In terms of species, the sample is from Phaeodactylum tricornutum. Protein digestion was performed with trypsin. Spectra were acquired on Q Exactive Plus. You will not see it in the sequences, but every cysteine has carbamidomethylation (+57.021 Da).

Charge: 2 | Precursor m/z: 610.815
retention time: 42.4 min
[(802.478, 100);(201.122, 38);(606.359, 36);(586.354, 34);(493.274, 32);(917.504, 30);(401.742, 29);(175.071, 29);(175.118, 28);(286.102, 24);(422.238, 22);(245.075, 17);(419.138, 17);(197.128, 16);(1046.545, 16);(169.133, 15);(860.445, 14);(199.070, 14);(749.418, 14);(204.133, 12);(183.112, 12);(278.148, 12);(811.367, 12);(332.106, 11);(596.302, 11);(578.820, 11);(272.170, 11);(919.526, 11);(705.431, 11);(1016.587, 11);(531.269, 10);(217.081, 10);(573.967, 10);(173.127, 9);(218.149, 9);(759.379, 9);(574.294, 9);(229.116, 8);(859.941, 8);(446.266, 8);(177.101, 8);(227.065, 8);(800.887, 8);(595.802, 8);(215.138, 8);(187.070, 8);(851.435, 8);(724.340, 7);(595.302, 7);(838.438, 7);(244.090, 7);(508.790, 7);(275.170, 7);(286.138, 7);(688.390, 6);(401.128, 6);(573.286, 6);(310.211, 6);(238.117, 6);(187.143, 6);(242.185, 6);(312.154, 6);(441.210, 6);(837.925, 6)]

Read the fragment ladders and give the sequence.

For precursor m/z 610.815 and charge 2+: neutral mass 1219.615 Da.

y ions in order from the C-terminus, measured from water plus a proton (19.018):
y2 218.149: +199.131 = maybe A + K; order not shown
y4 422.238: +204.089 = maybe F + G; order not shown
y5 493.274: +71.036 = A
y6 606.359: +113.085 = L/I
y7 705.431: +99.072 = V
y8 802.478: +97.047 = P
y9 917.504: +115.026 = D
y10 1046.545: +129.041 = E
Delta mass, final y ion to intact peptide (MH+): 174.08 = a mass that would fit S + S

From the N-terminus, the b series, with one proton (1.007) as its origin:
b2 175.071: +174.064 = a mass that would fit S + S
b4 419.138: +244.067 = maybe D + E; order not shown

From these steps alone: {174.064}EDPVLA{204.089}{199.131}. Mass does not tell L from I, so L stands for either.

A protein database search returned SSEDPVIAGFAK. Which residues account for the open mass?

Gap 174.064 -> SS (174.064)
Gap 204.089 -> GF (204.090)
Gap 199.131 -> AK (199.132)
Its calculated mass is 1219.608 Da, and the precursor gives 1219.615.

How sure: 0.90
Peak identities: y(8) (802.478) | y(2)-NH3 (201.122) | y(6) (606.359) | y(5) (493.274) | y(9) (917.504) | y(8)²⁺ (401.742) | b(2) (175.071) | b(3)-H2O (286.102) | y(4) (422.238) | internal-ED (245.075) | b(4) (419.138) | internal-PV (197.128) | y(10) (1046.545) | internal-PV-CO (169.133) | internal-SE-H2O (199.070) | internal-SED (332.106) | y(7) (705.431) | internal-SE (217.081) | y(2) (218.149) | internal-ED-H2O (227.065) | b(4)-H2O (401.128) | internal-PVI (310.211) | internal-DPV (312.154)